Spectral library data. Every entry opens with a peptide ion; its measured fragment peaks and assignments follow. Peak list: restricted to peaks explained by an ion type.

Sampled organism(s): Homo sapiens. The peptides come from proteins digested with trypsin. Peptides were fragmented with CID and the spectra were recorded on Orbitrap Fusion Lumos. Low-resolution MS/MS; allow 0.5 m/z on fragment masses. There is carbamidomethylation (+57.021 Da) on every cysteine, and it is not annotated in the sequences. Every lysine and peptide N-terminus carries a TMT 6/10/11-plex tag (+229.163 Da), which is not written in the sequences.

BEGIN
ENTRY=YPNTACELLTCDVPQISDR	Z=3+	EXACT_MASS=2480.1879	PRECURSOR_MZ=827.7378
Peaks
- 1291.69 | 0.17 <b9+>
- 1190.64 | 0.05 <y10+>
- 1179.67 | 0.08 <b8+ 13C>
- 1178.67 | 0.10 <b8+>
- 1090.66 | 0.05 <y9+ 13C>
- 1089.55 | 0.10 <y9+>
- 1066.60 | 0.06 <b7+ 13C>
- 1065.59 | 0.07 <b7+>
- 1053.00 | 0.05 <b16++>
- 929.63 | 0.07 <y8+>
- 884.32 | 0.76 <b13++>
- 875.27 | 0.09 <b13-H2O++>
- 834.79 | 0.15 <b12++>
- 776.46 | 0.05 <b5+>
- 768.27 | 0.12 <b11-H2O++ or b11-NH3++>
- 716.41 | 0.44 <y6+ 13C>
- 715.42 | 1.00 <y6+>
- 697.19 | 0.36 <b10++>
- 688.16 | 0.12 <b10-H2O++>
- 646.63 | 0.22 <b9++>
- 533.52 | 0.07 <b7++>
- 490.29 | 0.09 <y4+ or b2+>
- 393.28 | 0.06 <b1+>
- 377.20 | 0.19 <y3+>
END
Confidence in the match: very strong, 99%

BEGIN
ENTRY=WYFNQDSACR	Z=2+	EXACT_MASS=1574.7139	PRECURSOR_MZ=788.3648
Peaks
- 1401.64 | 0.09 <b9+>
- 1241.65 | 0.10 <b8+>
- 1223.69 | 0.03 <b8-H2O+>
- 1170.57 | 0.08 <b7+>
- 1160.56 | 0.40 <y9+>
- 1083.61 | 1.00 <b6+>
- 1066.49 | 0.04 <b6-NH3+>
- 997.44 | 0.19 <y8+>
- 968.56 | 0.08 <b5+>
- 850.36 | 0.10 <y7+>
- 840.52 | 0.08 <b4+>
- 833.37 | 0.03 <y7-NH3+>
- 779.68 | 0.24 <precursor-H2O++>
- 736.29 | 0.03 <y6+>
- 726.48 | 0.13 <b3+>
- 608.32 | 0.04 <y5+>
- 579.35 | 0.14 <b2+>
- 551.35 | 0.04 <a2+>
- 493.25 | 0.73 <y4+>
- 476.22 | 0.03 <y4-NH3+>
- 416.28 | 0.17 <b1+>
- 318.15 | 0.05 <y2-NH3+>
END
Confidence in the match: very strong, 99%